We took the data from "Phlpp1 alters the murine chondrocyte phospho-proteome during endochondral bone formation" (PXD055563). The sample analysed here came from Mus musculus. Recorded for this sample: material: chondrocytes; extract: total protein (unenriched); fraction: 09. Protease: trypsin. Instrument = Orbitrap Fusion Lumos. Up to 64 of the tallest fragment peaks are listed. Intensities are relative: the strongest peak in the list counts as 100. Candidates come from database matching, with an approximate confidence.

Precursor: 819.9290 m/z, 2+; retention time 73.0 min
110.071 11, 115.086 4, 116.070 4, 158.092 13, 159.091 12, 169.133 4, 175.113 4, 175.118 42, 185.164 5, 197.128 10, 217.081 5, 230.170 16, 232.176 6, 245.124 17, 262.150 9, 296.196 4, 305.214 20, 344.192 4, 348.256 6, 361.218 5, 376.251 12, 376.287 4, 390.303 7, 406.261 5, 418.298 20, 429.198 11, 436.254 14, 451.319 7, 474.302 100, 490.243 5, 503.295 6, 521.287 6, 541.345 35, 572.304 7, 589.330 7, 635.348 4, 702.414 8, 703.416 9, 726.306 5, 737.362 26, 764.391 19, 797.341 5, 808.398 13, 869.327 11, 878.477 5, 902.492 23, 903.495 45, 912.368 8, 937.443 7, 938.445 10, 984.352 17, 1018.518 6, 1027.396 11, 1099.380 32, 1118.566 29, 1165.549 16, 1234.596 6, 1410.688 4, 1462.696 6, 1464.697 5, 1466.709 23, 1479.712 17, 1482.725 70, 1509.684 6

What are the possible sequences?
[+304.2071]-TDTDAELDLVSR [99%]

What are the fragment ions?
158.09 = y1-NH3 | 175.12 = y1 | 245.12 = y2-NH3 | 262.15 = y2 | 305.21 = whole tag | 344.19 = y3-NH3 | 361.22 = y3 | 406.26 = b1 | 429.20 = internal DAEL | 474.30 = y4 | 521.29 = b2 | 572.30 = y5-NH3 | 589.33 = y5 | 702.41 = y6 | 737.36 = b4 | 808.40 = b5 | 902.49 = y8 | 937.44 = b6 | 1118.57 = y10 | 1165.55 = b8

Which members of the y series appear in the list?
y1, y2, y3, y4, y5, y6, y8 and y10.